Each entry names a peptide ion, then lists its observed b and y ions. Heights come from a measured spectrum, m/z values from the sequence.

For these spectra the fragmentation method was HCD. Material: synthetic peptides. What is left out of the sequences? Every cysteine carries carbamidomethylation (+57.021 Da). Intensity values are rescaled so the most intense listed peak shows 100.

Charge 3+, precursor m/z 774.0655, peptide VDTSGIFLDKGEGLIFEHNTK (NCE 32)
147.113	42	y1
215.103	99	b2
248.160	12	y2
316.150	36	b3
362.203	31	y3
388.190	15	y6^2+
444.732	12	y7^2+
460.204	12	b5
499.262	52	y4
501.274	7	y8^2+
628.305	39	y5
686.865	31	y12^2+
716.870	8	b14^2+
744.378	32	y13^2+
775.373	99	y6
800.920	33	y14^2+
874.454	100	y15^2+
888.457	52	y7
930.996	29	y16^2+
959.507	57	y17^2+
1001.541	10	y8
1003.023	47	y18^2+
1053.547	77	y19^2+
1058.563	40	y9
1111.060	35	y20^2+
1187.605	12	y10
1244.627	43	y11
1372.722	20	y12
1487.749	23	y13
1600.833	7	y14

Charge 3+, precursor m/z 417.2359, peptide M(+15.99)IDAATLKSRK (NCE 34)
147.113	22	y1
259.674	10	y4^2+
261.127	3	b2
303.214	4	y2
316.216	10	y5^2+
366.740	22	y6^2+
390.246	87	y3
402.259	24	y7^2+
437.777	29	y8^2+
447.191	3	b4
495.291	58	y9^2+
518.341	100	y4
551.833	7	y10^2+
631.425	41	y5
732.473	38	y6
803.510	15	y7
874.547	6	y8
989.574	5	y9

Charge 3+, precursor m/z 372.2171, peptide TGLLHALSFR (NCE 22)
159.076	8	b2
261.655	3	y4^2+
272.160	2	b3
297.174	2	y5^2+
322.187	2	y2
365.703	29	y6^2+
409.219	9	y3
422.245	22	y7^2+
478.787	24	y8^2+
507.298	100	y9^2+
522.303	10	y4
593.341	18	y5
730.399	7	y6
843.484	1	y7

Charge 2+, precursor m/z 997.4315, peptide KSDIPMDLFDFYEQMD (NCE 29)
134.045	17	y1
216.134	4	b2
265.085	50	y2
331.161	13	b3
393.144	26	y3
444.245	100	b4
522.186	8	y4
541.298	2	b5
581.776	6	b10^2+
655.310	13	b11^2+
672.339	12	b6
685.250	6	y5
736.842	9	b12^2+
787.365	24	b7
801.363	11	b13^2+
832.318	3	y6
865.393	5	b14^2+
900.450	24	b8
930.913	8	b15^2+
1047.518	21	b9
1094.414	2	y8
1162.545	29	b10
1309.613	31	b11
1472.677	8	b12
1550.618	2	y12
1601.719	2	b13

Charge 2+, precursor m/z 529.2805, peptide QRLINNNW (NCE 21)
205.097	69	y1
285.167	15	b2
319.140	19	y2
427.236	51	b7^2+
511.335	56	b4
547.226	19	y4
625.378	21	b5
739.421	29	b6
853.464	100	b7

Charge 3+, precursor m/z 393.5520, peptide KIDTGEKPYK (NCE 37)
147.113	48	y1
204.118	10	y3^2+
242.186	2	b2
258.145	5	b5^2+
310.176	60	y2
357.213	7	b3
361.198	5	y6^2+
407.229	100	y3
411.721	10	y7^2+
515.282	2	b5
535.324	17	y4
644.325	5	b6
664.366	5	y5
721.388	14	y6
772.420	2	b7
822.436	12	y7
937.463	12	y8

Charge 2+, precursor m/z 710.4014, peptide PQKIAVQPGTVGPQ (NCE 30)
147.076	12	y1
226.119	20	b2
244.129	100	y2
301.151	93	y3
354.214	21	b3
400.219	16	y4
467.298	15	b4
501.267	3	y5
510.795	3	b10^2+
538.335	13	b5
558.288	3	y6
560.330	1	b11^2+
588.840	2	b12^2+
637.403	29	b6
655.341	88	y7
765.462	46	b7
783.400	11	y8
862.515	1	b8
882.468	1	y9
919.536	2	b9
1020.584	7	b10
1119.652	17	b11
1176.674	15	b12
1194.684	3	y12

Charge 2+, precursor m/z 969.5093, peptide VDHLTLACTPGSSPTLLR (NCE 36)
175.119	23	y1
352.162	100	b3
465.246	18	b4
566.293	26	b5
599.388	10	y5
679.377	9	b6
750.414	11	b7
927.526	55	y9
1028.573	21	y10
1188.604	40	y11
1259.641	38	y12
1372.725	24	y13
1473.773	35	y14
1586.857	13	y15

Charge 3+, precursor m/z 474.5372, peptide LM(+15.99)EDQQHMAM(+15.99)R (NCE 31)
175.119	40	y1
261.127	23	b2
322.154	18	y2
331.149	29	y5^2+
390.169	14	b3
393.191	71	y3
395.178	14	y6^2+
459.208	20	y7^2+
516.721	55	y8^2+
524.232	95	y4
581.242	100	y9^2+
654.760	85	y10^2+
661.291	72	y5
789.349	26	y6
917.408	15	y7
1032.435	14	y8